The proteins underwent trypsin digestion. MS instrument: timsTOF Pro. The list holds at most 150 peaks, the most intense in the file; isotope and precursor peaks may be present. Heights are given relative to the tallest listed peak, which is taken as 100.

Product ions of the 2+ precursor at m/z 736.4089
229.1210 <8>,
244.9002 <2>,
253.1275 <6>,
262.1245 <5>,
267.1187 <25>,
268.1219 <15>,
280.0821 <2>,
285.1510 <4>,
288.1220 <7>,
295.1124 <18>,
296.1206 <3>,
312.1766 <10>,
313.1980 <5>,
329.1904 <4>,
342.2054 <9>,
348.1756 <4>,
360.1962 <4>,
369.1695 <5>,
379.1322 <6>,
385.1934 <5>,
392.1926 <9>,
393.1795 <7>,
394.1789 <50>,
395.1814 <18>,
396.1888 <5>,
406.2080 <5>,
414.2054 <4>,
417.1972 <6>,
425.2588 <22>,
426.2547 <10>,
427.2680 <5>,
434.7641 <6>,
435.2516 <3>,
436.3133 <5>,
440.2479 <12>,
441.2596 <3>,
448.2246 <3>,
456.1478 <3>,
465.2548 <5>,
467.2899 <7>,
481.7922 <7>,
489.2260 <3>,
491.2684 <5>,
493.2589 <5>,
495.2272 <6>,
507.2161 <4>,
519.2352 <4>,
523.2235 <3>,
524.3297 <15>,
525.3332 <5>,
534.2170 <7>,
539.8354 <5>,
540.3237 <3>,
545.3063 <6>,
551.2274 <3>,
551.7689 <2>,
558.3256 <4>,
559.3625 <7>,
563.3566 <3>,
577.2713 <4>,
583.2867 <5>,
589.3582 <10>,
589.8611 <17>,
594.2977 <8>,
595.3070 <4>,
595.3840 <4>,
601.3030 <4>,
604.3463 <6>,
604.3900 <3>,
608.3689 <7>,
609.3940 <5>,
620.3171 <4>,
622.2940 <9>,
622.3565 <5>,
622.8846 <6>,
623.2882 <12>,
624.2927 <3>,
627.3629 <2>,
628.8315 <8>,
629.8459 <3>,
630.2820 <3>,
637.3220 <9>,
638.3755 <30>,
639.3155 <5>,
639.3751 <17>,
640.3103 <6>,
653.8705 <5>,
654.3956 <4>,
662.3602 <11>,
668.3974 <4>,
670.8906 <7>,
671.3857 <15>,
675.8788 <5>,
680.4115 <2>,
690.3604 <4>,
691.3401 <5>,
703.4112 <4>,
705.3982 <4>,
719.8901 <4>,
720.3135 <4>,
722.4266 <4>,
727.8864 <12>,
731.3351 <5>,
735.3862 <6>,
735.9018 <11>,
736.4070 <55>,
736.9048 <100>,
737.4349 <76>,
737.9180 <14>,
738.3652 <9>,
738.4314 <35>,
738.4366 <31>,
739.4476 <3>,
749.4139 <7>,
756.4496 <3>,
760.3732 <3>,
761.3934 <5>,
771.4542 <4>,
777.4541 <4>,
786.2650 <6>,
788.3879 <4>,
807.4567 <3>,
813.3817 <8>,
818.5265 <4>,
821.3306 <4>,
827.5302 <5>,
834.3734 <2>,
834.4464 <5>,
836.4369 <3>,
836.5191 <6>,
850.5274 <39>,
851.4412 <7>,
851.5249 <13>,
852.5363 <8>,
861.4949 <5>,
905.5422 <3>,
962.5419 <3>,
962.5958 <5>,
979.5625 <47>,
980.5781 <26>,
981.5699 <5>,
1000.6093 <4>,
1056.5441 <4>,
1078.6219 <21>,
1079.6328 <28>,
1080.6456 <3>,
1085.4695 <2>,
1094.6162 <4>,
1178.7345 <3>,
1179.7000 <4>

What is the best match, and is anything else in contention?
MYVVEIVNVLHR
Chance of being right: 99%

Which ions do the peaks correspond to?
mz,ion
267.1187,a(2)+
295.1124,b(2)+
312.1766,y(2)+
342.2054,VEI internal
394.1789,b(3)+
395.1814,b(3)+ M+1
396.1888,b(3)+ M+2
425.2588,y(3)+
524.3297,y(4)+
525.3332,y(4)+ M+1
589.3582,y(10)++
594.2977,a(5)+
622.2940,b(5)+
638.3755,y(5)+
639.3751,y(5)+ M+1
670.8906,y(11)++
727.8864,parent-NH3++
736.4070,parent++
834.4464,b(7)+
850.5274,y(7)+
851.5249,y(7)+ M+1
962.5419,y(8)-NH3+
979.5625,y(8)+
1078.6219,y(9)+
1079.6328,y(9)+ M+1
1080.6456,y(9)+ M+2

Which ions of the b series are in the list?
b2, b3, b5 and b7.

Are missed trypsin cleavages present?
Zero.

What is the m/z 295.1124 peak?
m/z 295.1124 is due to b(2)+, that is, the first 2 residues (MY), charge 1+.